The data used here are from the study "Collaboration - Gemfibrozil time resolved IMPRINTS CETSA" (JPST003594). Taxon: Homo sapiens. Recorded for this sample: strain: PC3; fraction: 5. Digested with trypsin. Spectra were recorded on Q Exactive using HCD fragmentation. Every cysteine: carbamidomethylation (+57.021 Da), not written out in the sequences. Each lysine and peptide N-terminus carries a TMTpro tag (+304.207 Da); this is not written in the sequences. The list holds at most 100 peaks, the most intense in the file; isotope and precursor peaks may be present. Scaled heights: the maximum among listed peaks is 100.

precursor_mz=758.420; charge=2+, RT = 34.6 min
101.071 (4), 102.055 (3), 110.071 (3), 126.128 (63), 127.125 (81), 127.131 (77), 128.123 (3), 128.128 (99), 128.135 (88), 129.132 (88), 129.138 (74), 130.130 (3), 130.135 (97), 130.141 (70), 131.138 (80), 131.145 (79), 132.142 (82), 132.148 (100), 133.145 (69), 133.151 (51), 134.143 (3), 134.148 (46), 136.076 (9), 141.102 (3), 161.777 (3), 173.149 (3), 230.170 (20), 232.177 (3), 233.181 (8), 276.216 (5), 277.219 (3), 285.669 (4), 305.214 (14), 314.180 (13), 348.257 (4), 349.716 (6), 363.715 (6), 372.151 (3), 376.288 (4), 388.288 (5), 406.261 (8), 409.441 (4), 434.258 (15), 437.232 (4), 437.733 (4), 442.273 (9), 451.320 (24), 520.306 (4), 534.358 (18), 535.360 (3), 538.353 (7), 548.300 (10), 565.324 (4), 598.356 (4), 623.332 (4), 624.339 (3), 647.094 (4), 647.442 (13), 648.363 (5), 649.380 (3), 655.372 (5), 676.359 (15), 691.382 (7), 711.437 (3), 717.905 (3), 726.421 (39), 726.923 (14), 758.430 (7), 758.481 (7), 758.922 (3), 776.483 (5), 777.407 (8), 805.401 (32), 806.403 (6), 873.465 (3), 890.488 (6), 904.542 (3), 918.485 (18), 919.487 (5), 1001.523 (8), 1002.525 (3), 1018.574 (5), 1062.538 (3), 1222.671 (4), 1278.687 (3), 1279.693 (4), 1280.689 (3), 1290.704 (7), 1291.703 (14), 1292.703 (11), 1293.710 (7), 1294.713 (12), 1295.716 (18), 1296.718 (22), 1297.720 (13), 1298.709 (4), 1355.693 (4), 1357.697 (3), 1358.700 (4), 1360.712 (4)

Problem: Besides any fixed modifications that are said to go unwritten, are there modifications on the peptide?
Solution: Yes, the peptide carries oxidation on M6.

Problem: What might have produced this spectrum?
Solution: ENQELM(+15.99)K
Confidence: almost certain

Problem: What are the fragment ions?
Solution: reporter ion = 132.148; reporter ion = 128.128; reporter ion = 130.135; reporter ion = 129.132; reporter ion = 128.135; reporter ion = 132.142; reporter ion = 127.125; reporter ion = 131.138; reporter ion = 131.145; reporter ion = 127.131; reporter ion = 129.138; reporter ion = 130.141; reporter ion = 133.145; reporter ion = 126.128; reporter ion = 133.151; reporter ion = 134.148; parent-CH4SO++ = 726.421; b4+ = 805.401; y1+ = 451.320; b5+ = 918.485; y2-CH4SO+ = 534.358; b1+ = 434.258; b3+ = 676.359; intact tag = 305.214; parent-CH4SO++ iso1 = 726.923; y3-CH4SO+ = 647.442; b2+ = 548.300; b6-CH4SO+ = 1001.523; a4+ = 777.407; a1+ = 406.261; a5+ = 890.488; b4+ iso1 = 806.403; a3+ = 648.363; b5+ iso1 = 919.487; y4-CH4SO+ = 776.483; a2+ = 520.306; y2+ = 598.356; imm(Q) = 101.071; internal NQE = 372.151; y5-CH4SO+ = 904.542; reporter ion = 128.123; imm(E) = 102.055; reporter ion = 134.143; reporter ion = 130.130; y3+ = 711.437; y2-CH4SO+ iso1 = 535.360; b6-CH4SO+ iso1 = 1002.525

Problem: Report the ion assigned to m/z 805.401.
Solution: The peak at m/z 805.401 is assigned to b4+, which represents the first 4 residues (ENQE), charge 1+.

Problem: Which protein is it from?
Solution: Nestin (NES, P48681), residues 631 to 637.